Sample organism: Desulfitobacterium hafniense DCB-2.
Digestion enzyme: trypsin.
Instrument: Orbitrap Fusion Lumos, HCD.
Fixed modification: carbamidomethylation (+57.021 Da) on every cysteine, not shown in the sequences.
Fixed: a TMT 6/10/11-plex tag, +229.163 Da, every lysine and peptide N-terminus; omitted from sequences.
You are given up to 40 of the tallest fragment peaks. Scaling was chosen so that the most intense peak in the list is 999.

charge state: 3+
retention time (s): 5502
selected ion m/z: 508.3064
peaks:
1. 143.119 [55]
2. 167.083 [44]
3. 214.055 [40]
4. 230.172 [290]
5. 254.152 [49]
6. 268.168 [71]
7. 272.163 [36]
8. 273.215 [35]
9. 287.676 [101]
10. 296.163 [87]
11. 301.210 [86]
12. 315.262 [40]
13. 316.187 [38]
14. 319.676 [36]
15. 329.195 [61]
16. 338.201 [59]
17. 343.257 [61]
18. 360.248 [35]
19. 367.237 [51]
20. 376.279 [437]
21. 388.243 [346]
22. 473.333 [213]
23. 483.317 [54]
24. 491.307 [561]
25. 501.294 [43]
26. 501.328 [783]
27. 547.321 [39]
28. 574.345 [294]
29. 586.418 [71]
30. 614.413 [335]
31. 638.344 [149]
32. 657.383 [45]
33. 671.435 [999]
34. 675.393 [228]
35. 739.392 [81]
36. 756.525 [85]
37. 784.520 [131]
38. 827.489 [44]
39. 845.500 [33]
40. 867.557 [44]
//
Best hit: ASLIGLTM[+15.9949]DK
Certainty: 0.99
Monoisotopic mass: 1521.8842 Da
Error: +8.6 ppm
Protein match: Dihydropteroate synthase DHPS (Dhaf_2792, B8FX97)
Location: 119-128
Species: Desulfitobacterium hafniense
Residues whose order the peaks leave open: none
Fragment matches: 671.435 = b5, 501.328 = b3, 491.307 = y2, 376.279 = y1, 388.243 = b2, 614.413 = b4, 574.345 = y3-CH4SO, 230.172 = whole tag, 675.393 = y4-CH4SO, 473.333 = a3, 638.344 = y3, 784.520 = b6, 287.676 = y3-CH4SO 2+, 301.210 = b1, 756.525 = a6, 739.392 = y4, 586.418 = a4, 483.317 = b3-H2O, 254.152 = GLT-H2O internal, 867.557 = b7-H2O, 272.163 = GLT internal, 319.676 = y3 2+, 273.215 = a1, 360.248 = a2, 845.500 = y6-CH4SO